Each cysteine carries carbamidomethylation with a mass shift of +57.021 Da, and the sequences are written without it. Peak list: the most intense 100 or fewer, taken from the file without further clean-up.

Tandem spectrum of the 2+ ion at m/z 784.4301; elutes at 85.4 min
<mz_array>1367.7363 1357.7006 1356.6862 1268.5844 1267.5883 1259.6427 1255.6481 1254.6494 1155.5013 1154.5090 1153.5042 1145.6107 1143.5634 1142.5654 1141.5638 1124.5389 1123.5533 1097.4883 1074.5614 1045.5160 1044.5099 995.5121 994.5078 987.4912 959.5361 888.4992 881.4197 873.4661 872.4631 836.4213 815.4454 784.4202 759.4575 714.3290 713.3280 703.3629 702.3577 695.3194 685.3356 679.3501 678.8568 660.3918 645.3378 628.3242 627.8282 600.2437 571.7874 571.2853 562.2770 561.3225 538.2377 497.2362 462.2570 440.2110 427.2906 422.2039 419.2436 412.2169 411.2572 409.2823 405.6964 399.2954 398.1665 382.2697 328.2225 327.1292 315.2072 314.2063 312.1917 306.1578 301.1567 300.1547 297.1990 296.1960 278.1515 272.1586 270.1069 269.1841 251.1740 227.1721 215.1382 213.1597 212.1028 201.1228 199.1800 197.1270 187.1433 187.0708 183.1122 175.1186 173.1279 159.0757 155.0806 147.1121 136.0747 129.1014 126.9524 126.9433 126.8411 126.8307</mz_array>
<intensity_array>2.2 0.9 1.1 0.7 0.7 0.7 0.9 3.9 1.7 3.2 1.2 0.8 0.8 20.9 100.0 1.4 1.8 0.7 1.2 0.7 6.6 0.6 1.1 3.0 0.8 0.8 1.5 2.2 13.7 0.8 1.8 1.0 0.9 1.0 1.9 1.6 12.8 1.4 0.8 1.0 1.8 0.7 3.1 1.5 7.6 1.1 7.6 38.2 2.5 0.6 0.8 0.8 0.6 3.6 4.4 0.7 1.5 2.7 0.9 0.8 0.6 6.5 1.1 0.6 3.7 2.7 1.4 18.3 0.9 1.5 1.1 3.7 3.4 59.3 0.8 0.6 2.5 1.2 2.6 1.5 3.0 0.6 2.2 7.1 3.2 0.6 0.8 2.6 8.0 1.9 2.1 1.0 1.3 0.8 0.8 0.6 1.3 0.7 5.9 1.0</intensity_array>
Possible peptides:
1) VTLLPGDGIGPEIMR - very high
Modified residues: none
Molecular formula: C69H118N18O21S
Mass error: +1.1 ppm
Cleavages seen: 12 of 14
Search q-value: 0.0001
Residues whose order the peaks leave open: V1-T2, P11-E12
Assignments:
- 155.08: PG internal
- 173.13: a2
- 175.12: y1
- 183.11: b2-H2O
- 187.14: TL-CO internal
- 197.13: TL-H2O internal
- 201.12: b2
- 215.14: TL internal
- 270.11: PGD internal
- 296.20: b3-H2O
- 297.20: b3-H2O M+1
- 306.16: y2
- 314.21: b3
- 315.21: b3 M+1
- 327.13: PGDG internal
- 328.22: TLL internal
- 399.30: a4
- 409.28: b4-H2O
- 419.24: y3
- 427.29: b4
- 440.21: PGDGI internal
- 497.24: PGDGIG internal
- 562.28: y11-H2O++
- 571.29: y11++
- 571.79: y11++ M+1
- 627.83: y12++
- 628.32: y12++ M+1
- 645.34: y5
- 685.34: y6-NH3
- 702.36: y6
- 703.36: y6 M+1
- 815.45: y7
- 872.46: y8
- 873.47: y8 M+1
- 987.49: y9
- 1044.51: y10
- 1045.52: y10 M+1
- 1123.55: y11-H2O
- 1124.54: y11-NH3
- 1141.56: y11
- 1142.57: y11 M+1
- 1143.56: y11 M+2
- 1254.65: y12
- 1255.65: y12 M+1
- 1367.74: y13

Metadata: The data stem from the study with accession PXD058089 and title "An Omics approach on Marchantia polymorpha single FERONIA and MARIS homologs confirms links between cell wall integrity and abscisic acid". In terms of species, the sample is from Marchantia polymorpha. Sample conditions: run type: fraction series; material: thallus with rhizoids; pooled conditions: Tak-1, Tak-2, Mpfer-1, Mpmri-1; extract: strong cation exchange fractionation; fraction: SCX fraction 7. The digestion used trypsin. Note that the data were acquired on Q Exactive Plus with HCD fragmentation.